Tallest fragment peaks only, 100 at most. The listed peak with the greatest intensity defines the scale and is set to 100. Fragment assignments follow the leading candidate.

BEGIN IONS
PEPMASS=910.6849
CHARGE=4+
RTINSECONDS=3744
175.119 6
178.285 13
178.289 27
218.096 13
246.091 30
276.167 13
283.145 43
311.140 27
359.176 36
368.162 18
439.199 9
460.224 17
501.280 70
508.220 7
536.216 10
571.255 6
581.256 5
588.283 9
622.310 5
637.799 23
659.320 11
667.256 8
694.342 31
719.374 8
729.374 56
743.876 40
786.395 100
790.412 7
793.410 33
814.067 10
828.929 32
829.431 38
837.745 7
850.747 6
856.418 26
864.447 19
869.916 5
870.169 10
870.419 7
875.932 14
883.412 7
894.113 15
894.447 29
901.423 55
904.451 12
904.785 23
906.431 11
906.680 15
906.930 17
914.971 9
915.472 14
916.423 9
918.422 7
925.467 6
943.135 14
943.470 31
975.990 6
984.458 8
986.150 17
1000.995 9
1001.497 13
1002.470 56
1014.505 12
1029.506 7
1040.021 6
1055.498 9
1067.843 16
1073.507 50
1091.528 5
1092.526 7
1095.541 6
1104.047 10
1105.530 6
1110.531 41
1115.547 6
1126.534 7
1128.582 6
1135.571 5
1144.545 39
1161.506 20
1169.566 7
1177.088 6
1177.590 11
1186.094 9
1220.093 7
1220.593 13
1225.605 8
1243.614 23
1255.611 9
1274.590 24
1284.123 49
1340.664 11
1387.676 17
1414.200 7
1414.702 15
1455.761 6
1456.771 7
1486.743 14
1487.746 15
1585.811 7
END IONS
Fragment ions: 719.374 is y6; 790.412 is y7; 1014.505 is y9; 875.932 is y16++; 925.467 is y17++; 975.990 is y18++; 1040.021 is y19++; 1104.047 is y20++; 1169.566 is y21++; 1220.093 is y22++; 1255.611 is y23++; 1284.123 is y24++; 856.418 is y24+++; 1340.664 is y25++; 894.113 is y25+++; 1414.200 is y26++; 943.135 is y26+++; 986.150 is y27+++; 1067.843 is y29+++; 1091.528 is y30+++; 1110.531 is y31+++; 869.916 is y32++++; 311.140 is b2; 368.162 is b3; 439.199 is b4; 1095.541 is y20-NH3++; 536.216 is b5-NH3; 667.256 is b6-NH3; 283.145 is a2; 906.431 is p-NH3++++; 870.169 is y32++++ isotope; 870.419 is y32++++ 2nd isotope; 894.447 is y25+++ isotope; 906.680 is p-NH3++++ isotope; 906.930 is p-NH3++++ 2nd isotope; 943.470 is y26+++ isotope; 1220.593 is y22++ isotope; 1414.702 is y26++ isotope
Peptide matches: {"YFGANMEFIGATMQQTVHAEQSAISHAWLSGEK": 0.98}
Mods: none | Molecular formula: C161H239N43O50S2 | Cleavages seen: 19 of 32 | Protein: Cytidine deaminase (cdd, Q8X648) | Position in protein: 85-117 | Organism: Escherichia coli | Observed mass: 3638.710 Da | Peptide ends: one end was not made by the enzyme | Order taken from the database: N5-M6, H18-I24, S25-H26, W28-K33

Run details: This sample is of Escherichia coli origin. Sample details: fraction: peptide SEC fraction 6. Peptides were generated by digestion with trypsin. MS instrument: Orbitrap Fusion Lumos | fragmentation: HCD.